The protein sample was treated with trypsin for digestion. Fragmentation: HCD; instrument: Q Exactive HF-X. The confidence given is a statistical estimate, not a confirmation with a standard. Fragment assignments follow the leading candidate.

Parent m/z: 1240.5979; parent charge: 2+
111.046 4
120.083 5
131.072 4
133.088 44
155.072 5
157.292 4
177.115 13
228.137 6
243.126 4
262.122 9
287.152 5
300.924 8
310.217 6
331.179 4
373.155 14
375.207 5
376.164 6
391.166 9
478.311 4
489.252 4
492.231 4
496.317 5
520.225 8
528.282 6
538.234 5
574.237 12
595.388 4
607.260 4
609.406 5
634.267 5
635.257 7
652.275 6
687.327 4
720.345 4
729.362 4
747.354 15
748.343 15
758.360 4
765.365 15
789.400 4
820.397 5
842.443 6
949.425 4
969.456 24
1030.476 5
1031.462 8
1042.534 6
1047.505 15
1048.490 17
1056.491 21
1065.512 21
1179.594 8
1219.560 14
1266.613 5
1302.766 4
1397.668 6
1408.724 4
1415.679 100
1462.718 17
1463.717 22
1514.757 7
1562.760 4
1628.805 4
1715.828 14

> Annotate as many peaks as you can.
574.24 = y(5), 687.33 = y(6), 758.36 = y(7), 969.46 = y(9), 1056.49 = y(10), 1219.56 = y(11), 1415.68 = y(13), 1514.76 = y(14), 1628.81 = y(15), 1715.83 = y(16), 391.17 = b(3), 538.23 = b(4), 652.28 = b(5), 765.37 = b(6), 1065.51 = b(9), 1397.67 = y(13)-H2O, 373.16 = b(3)-H2O, 520.23 = b(4)-H2O, 634.27 = b(5)-H2O, 635.26 = b(5)-NH3, 747.35 = b(6)-H2O, 748.34 = b(6)-NH3, 949.43 = b(8)-NH3, 1047.51 = b(9)-H2O, 1048.49 = b(9)-NH3, 228.14 = internal-NI, 262.12 = internal-FN, 375.21 = internal-FNI, 376.16 = internal-NFN, 489.25 = internal-NFNI, 120.08 = imm. F

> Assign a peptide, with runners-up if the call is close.
EFNFNISNVPVYSPNAIAEHSM (almost certain)